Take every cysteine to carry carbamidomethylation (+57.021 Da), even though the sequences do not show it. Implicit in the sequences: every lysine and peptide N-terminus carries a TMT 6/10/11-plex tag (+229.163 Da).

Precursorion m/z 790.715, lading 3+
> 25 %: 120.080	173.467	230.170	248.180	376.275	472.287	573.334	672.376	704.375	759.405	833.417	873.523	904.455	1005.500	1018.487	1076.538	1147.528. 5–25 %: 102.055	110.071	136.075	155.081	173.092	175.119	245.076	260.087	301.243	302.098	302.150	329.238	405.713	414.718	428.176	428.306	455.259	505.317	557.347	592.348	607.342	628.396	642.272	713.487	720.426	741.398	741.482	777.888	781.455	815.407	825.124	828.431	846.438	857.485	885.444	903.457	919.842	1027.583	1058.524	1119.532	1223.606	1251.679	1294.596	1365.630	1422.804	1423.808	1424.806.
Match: VVEDSSGDEFATAEMTPSIR (0.99)
Formula: C97[13C]4H161N24[15N]O38S
Theoretical neutral mass: 2369.1260 Da
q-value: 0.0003
Protein match: Calcium-transporting ATPase (CTHT_0049840, G0SBD2)
Order taken from the database: P17-I19
Interpreted peaks: 1147.528 b9; 120.080 immonium F; 833.417 y7; 1018.487 b8; 904.455 y8; 1005.500 y9; 759.405 b5; 472.287 y4; 704.375 y6; 672.376 b4; 230.170 tag ion; 573.334 y5; 1076.538 y10; 846.438 b6; 903.457 b7; 329.238 b1; 557.347 b3; 175.119 y1; 245.076 int ED; 1058.524 y10-H2O; 455.259 y4-NH3; 428.306 b2; 1294.596 b10; 828.431 b6-H2O; 173.092 int AT; 102.055 immonium E; 1365.630 b11; 1119.532 a9; 1223.606 y11; 301.243 a1; 741.398 b5-H2O; 885.444 b7-H2O; 260.087 int SGD; 815.407 y7-H2O; 302.098 int GDE; 155.081 int AT-H2O

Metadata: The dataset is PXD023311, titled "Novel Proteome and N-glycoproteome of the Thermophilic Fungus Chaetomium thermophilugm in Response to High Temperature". Species sampled: Thermochaetoides thermophila. Recorded for this sample: strain: CGMCC 3.17990; material: mycelium; medium: CCM medium; time: 3 days growth; temperature: 30, 50 and 55 °C mixed in one TMT set; fraction: 1. Protease: trypsin. Instrument: Q Exactive Plus, HCD.